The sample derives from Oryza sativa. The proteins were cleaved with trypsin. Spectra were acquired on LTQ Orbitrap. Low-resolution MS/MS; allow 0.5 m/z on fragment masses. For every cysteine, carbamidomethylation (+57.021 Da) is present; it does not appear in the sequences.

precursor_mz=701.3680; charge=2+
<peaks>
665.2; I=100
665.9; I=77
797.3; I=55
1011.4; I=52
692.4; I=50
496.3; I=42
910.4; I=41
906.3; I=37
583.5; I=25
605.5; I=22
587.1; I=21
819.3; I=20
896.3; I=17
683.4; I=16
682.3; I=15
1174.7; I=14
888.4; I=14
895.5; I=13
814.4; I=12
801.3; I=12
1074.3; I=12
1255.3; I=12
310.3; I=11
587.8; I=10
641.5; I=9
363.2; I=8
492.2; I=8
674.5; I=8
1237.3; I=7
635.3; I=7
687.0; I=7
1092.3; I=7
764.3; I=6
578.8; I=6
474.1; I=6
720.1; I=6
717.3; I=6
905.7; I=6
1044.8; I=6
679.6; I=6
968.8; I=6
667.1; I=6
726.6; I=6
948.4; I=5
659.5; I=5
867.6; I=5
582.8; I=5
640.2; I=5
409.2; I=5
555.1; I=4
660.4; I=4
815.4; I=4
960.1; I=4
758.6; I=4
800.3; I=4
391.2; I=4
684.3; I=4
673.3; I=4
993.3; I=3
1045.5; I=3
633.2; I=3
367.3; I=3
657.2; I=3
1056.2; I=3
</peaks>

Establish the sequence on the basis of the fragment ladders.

Converting the precursor at m/z 701.3680 (2+) to neutral mass gives 1400.721 Da.

y series, read from the C-terminus, starting from water plus a proton (19.018):
y2 310.3: +291.3 = a gap that fits C(+57.02) + M, or K/Q + Y (order open)
y3 409.2: +98.9 = V
y4 496.3: +87.1 = S
y5 583.5: +87.2 = S
y6 682.3: +98.8 = V
y7 797.3: +115.0 = D
y8 910.4: +113.1 = L/I
y9 1011.4: +101.0 = T
y10 1174.7: +163.3 = Y
The gap from the last y ion to the whole peptide (MH+) is 227.0, which corresponds to a gap that fits A + R, or K/Q + V, or L/I + N (order open)

Beginning at a proton (1.007), read the b ions from the N-terminus:
b? 492.2: +491.2 = a gap, left open
b? 605.5: +113.3 = L/I
b? 720.1: +114.6 = D
b? 819.3: +99.2 = V
b? 906.3: +87.0 = S
b? 1092.3: +186.0 = a gap that fits W, or A + D, or E + G, or S + V (order open)
How far from the last b ion to MH+ minus water? 291.4 = a gap that fits C(+57.02) + M, or K/Q + Y (order open)

Reading, N- to C-terminus: [gap 227.0]YTLDVSSV[gap 291.3] (unresolved stretches are given as masses). I and L are not distinguished.

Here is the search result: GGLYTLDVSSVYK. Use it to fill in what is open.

GGL weighs 227.127, for the gap of 227.0.
YK weighs 291.158, for the gap of 291.3.
The whole peptide comes to 1400.719 Da, against 1400.721 measured.

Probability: 99%
Marked peaks: 310.3 [y2] | 363.2 [a4] | 409.2 [y3] | 474.1 [b5-H2O] | 492.2 [b5] | 496.3 [y4] | 583.5 [y5] | 587.1 [b6-H2O] | 587.8 [y10²⁺] | 605.5 [b6] | 682.3 [y6] | 692.4 [p-H2O²⁺] | 720.1 [b7] | 797.3 [y7] | 801.3 [b8-H2O] | 819.3 [b8] | 888.4 [b9-H2O] | 906.3 [b9] | 910.4 [y8] | 1011.4 [y9] | 1074.3 [b11-H2O] | 1092.3 [b11] | 1174.7 [y10]